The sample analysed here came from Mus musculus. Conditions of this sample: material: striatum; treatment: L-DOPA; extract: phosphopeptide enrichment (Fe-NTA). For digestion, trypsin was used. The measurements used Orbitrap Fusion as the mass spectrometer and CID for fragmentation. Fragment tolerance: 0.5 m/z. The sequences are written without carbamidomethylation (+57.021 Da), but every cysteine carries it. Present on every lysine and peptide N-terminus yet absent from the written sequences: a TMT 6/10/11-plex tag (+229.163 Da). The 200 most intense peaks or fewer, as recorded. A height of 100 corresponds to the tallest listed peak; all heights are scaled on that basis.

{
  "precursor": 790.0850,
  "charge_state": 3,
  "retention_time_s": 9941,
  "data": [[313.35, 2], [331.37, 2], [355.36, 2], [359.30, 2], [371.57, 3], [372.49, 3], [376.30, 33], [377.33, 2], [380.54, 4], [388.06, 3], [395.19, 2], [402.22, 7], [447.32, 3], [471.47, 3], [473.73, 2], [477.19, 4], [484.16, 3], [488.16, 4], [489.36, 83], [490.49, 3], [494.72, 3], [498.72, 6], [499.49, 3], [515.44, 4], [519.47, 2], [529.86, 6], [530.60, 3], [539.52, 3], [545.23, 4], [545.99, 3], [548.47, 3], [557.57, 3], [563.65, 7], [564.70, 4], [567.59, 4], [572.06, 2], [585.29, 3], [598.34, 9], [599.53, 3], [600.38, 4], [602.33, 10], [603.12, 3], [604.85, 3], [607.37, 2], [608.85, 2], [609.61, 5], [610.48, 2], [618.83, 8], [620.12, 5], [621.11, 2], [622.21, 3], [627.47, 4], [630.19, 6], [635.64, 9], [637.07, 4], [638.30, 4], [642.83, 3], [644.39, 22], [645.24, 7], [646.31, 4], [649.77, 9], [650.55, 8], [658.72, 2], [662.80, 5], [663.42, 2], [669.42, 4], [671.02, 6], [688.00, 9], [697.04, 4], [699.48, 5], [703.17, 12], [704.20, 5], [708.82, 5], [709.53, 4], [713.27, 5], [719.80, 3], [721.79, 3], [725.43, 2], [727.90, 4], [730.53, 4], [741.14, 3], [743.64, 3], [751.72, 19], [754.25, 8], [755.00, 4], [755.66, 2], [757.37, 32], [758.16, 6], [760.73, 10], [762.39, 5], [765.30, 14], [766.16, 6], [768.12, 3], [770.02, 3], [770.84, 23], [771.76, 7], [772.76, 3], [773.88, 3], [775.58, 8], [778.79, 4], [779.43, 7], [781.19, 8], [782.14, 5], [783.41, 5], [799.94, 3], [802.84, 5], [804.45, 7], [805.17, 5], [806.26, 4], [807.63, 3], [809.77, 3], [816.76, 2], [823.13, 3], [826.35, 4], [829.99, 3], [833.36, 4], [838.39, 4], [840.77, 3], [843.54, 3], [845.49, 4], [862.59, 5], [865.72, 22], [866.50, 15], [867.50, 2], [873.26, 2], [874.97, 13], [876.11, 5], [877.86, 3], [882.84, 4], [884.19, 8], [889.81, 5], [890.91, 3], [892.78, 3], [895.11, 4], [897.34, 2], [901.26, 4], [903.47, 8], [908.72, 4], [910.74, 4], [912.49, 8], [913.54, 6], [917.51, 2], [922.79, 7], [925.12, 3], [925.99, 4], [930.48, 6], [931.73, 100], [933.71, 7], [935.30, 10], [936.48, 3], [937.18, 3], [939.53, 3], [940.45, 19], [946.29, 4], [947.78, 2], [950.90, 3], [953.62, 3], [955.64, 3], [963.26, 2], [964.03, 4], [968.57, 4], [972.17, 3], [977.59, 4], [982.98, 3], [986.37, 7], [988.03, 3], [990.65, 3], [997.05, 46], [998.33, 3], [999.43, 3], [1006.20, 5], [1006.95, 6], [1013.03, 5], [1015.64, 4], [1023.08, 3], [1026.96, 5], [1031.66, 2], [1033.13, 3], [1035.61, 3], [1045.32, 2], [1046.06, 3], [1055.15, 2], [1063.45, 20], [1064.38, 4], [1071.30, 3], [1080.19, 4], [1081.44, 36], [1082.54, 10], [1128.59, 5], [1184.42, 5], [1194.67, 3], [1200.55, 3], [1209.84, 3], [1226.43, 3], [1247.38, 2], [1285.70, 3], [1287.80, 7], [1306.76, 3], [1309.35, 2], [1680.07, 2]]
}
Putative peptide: S[Phospho]LQDLSQPGAEETTLLK (confidence 0.90); alternatively SLQDLS[Phospho]QPGAEETTLLK (confidence 0.05)
Positional isomers that this scan does not fully resolve.
Molecular formula: C94[13C]8H173N22[15N]2O37P | Matched intensity: 41% | Bond coverage: 8 of 16 | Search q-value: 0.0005 | Source protein: MKIAA0297 protein (Tecpr2, Q6ZQE1) | Stretches of unproven order: S1-Q3, D4-L5, S6-Q7, P8-E12
Ions assigned (best match): y1 (376.30); y1 13C (377.33); y2 (489.36); y2 13C (490.49); y3 (602.33); y10-H2O++ or y10-NH3++ (635.64); b3 (638.30); y10++ (644.39); y4 (703.17); y4 13C (704.20); y12++ (751.72); precursor-H3PO4+++ (757.37); y5 (804.45); y14++ (865.72); b14-H2O++ (874.97); b15-H2O++ (931.73); b6-H2O (935.30); b15++ (940.45); b16++ (997.05); b7-H2O (1063.45); b7-H2O 13C (1064.38); b7 (1081.44); b7 13C (1082.54)